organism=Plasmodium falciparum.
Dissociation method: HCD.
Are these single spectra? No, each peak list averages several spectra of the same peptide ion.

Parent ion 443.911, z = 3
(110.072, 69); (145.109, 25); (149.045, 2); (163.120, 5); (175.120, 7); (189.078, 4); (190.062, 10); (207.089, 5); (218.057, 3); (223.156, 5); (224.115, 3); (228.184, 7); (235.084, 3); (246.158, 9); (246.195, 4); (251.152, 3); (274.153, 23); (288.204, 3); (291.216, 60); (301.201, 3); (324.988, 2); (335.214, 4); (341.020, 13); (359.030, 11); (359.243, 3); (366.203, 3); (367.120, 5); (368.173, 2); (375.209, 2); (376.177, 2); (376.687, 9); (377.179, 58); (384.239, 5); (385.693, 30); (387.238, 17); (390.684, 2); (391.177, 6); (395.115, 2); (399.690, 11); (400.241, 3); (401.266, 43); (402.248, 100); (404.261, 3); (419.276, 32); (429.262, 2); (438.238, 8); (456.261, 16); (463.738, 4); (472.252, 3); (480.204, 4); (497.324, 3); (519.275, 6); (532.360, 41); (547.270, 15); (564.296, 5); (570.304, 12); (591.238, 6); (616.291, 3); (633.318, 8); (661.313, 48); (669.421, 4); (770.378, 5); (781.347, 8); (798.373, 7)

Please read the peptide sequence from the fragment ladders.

Neutral precursor mass: 1328.711 Da, from m/z 443.911 at charge 3+.

y series (read from the C-terminus; start 19.018, water plus a proton):
y1 291.216: +272.198 = K(+144.10)
y2 419.276: +128.060 = Q
y3 532.360: +113.084 = L/I
y4 669.421: +137.061 = H
Last y -> MH+ (whole peptide): 660.30 = an unresolved gap

With a proton (1.007) as the starting point, the b ladder from the N-terminus reads:
b1 274.153: +273.146 = E with the terminal +144.10
b2 387.238: +113.085 = L/I
b 547.270: +160.032 = possibly C + G (order not shown)
b 661.313: +114.043 = N
b 798.373: +137.060 = H
From the last b ion to the whole peptide (MH+ - H2O): 513.33 = an unresolved gap

Reading, N- to C-terminus: [iTRAQ4plex]-EL<160.032>NHLQK[iTRAQ4plex] (unresolved stretches are given as masses). L is written for L/I.

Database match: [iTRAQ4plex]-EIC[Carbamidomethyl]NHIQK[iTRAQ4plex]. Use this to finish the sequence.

The gap of 160.032 is C[Carbamidomethyl], calculated 160.031.
Whole peptide: calculated 1328.711 Da, measured 1328.711.

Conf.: 99%
Peaks accounted for:
- immonium H, 110.07
- tag ion, 145.11
- internal HI-CO, 223.16
- a1, 246.16
- internal HI, 251.15
- b1, 274.15
- y1, 291.22
- y4++, 335.21
- a2, 359.24
- b2, 387.24
- b5-H2O++, 390.68
- b5-NH3++, 391.18
- b5++, 399.69
- y2-H2O, 401.27
- y2-NH3, 402.25
- y2, 419.28
- precursor-NH3+++, 438.24
- y6-NH3++, 463.74
- y6++, 472.25
- a3, 519.28
- y3, 532.36
- b3, 547.27
- a4, 633.32
- b4, 661.31
- y4, 669.42
- a5, 770.38
- b5-NH3, 781.35
- b5, 798.37